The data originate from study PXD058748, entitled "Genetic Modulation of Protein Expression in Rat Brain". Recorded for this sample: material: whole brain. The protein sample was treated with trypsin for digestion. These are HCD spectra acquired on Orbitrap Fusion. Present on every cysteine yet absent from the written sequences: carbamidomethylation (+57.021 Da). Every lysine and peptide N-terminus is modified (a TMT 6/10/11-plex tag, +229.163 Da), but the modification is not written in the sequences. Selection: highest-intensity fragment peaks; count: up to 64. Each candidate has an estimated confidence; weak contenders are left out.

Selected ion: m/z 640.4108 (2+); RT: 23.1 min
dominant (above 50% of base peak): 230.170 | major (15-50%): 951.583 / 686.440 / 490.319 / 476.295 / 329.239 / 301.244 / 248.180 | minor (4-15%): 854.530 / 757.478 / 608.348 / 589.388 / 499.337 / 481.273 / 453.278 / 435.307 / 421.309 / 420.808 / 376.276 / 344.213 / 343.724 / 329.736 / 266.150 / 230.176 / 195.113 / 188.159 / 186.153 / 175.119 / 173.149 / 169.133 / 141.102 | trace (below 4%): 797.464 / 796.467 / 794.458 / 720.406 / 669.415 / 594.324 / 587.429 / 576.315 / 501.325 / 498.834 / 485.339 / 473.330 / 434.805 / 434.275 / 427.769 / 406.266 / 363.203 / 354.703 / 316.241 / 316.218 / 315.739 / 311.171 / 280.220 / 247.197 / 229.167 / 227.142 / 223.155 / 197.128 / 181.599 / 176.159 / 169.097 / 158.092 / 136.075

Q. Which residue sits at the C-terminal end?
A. The residue is lysine (K).

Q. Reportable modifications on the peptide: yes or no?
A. No, nothing to report.

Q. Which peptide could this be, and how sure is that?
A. VPPAPVNK
Assignment confidence: confident

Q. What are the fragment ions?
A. cleaved tag = 230.17, y4 = 686.44, a1 = 301.24, y7 = 951.58, b1 = 329.24, y2 = 490.32, y7++ = 476.30, y4++ = 343.72, y1 = 376.28, y6 = 854.53, y5 = 757.48, internal PPA = 266.15, y3 = 589.39, internal PPAP = 363.20, y6++ = 427.77, y4-NH3 = 669.42, internal PPAPVN = 576.32, internal PVN = 311.17

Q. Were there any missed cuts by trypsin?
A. It has none.

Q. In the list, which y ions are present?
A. y1, y2, y3, y4, y5, y6 and y7.

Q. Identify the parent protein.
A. Coiled-coil and C2 domain-containing protein 1A (Cc2d1a, Q66HA5), residues 539 to 546.

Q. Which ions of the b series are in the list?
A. b1.